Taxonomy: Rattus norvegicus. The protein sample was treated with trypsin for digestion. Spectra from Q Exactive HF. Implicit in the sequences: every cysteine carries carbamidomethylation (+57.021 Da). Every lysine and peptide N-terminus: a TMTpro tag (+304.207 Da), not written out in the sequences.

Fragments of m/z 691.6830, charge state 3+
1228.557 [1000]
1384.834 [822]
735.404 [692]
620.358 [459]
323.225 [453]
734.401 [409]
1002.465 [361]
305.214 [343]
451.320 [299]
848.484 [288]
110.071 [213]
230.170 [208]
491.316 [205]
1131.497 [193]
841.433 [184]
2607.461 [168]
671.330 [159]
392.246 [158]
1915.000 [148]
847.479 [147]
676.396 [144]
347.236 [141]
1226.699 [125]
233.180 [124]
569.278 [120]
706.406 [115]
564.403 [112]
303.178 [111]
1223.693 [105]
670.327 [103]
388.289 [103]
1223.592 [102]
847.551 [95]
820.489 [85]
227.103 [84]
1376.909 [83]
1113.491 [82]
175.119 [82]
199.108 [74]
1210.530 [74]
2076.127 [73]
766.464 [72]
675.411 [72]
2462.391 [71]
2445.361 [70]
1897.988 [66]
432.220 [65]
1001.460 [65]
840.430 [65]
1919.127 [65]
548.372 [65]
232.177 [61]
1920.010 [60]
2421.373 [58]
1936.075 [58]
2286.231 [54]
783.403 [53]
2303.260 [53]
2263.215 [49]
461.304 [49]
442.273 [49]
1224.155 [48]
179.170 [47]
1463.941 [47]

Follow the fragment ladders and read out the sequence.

Neutral precursor mass: 2072.027 Da, from m/z 691.6830 at charge 3+.

y series, C-terminal residue first, counted from water plus a proton (19.018):
y1 175.119: +156.101 = R
y2 303.178: +128.059 = Q
y3 432.220: +129.042 = E
y4 569.278: +137.058 = H
y5 670.327: +101.049 = T
y6 783.403: +113.076 = L/I
y7 840.430: +57.027 = G
Last y ion to MH+: 1232.60 = a gap of unknown composition

b series, read from the N-terminus, beginning at a proton (1.007):
b1 392.246: +391.239 = S with the terminal +304.21
b2 491.316: +99.070 = V
b3 620.358: +129.042 = E
b4 734.401: +114.043 = N
b5 847.479: +113.078 = L/I

Across the two ladders, b 847.479 to the complement of y 840.430: 386.13 = a gap of unknown composition

So far the sequence reads SVENL{386.13}GLTHEQR, with masses in place of the unread parts. Leu and Ile weigh the same, so both are written L.

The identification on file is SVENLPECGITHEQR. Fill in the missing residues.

386.13 = PEC(cam) (calculated 386.126)
Calculated mass 2072.028 Da; observed 2072.027 Da.

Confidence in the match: 0.99
Assignments: y1 +R = 175.119, y2 +Q = 303.178, y3 +E = 432.220, y4 +H = 569.278, y5 +T = 670.327, y6 +I = 783.403, y7 +G = 840.430, b1 +S = 392.246, b2 +V = 491.316, b3 +E = 620.358, b4 +N = 734.401, b5 +L = 847.479, a4 = 706.406, H immonium = 110.071, cleaved tag = 305.214